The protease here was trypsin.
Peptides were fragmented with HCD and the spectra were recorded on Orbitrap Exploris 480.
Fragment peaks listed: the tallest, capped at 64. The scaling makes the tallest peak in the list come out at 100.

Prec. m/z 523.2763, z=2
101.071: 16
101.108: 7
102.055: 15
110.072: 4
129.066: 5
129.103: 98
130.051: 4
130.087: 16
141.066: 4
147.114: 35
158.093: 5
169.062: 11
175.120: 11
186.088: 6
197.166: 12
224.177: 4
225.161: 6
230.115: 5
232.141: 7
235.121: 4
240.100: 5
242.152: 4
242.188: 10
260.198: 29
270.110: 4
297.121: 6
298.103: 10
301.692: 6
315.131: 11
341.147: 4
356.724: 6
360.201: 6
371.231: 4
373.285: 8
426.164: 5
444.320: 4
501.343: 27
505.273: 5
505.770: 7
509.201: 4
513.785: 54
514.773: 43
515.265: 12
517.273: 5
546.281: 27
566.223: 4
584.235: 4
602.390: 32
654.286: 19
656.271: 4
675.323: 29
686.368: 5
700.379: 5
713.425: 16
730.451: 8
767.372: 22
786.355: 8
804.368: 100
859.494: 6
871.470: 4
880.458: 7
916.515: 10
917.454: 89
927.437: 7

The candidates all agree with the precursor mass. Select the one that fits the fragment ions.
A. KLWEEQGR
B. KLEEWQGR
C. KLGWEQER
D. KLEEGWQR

Option B: KLEEWQGR. Matched b and y ions per candidate: 6 for A, 9 for B, 4 for C and 7 for D.

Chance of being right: 0.99
Matched peaks: y6 = 804.37, y7 = 917.45, y5 = 675.32, y4 = 546.28, immonium Q = 101.07, immonium E = 102.06, y1 = 175.12, b2 = 242.19, y6-H2O = 786.36, a1 = 101.11, y2 = 232.14, y3 = 360.20, b2-NH3 = 225.16, y1-NH3 = 158.09, b2-H2O = 224.18, b3 = 371.23
Apparently also in the isolation window: QGEQTGAILK (2+), giving y1 = 147.11, b2 = 186.09, y2 = 260.20, b3 = 315.13, y3 = 373.29, y4 = 444.32, y5 = 501.34, y6 = 602.39, y7 = 730.45, y8 = 859.49, y9 = 916.52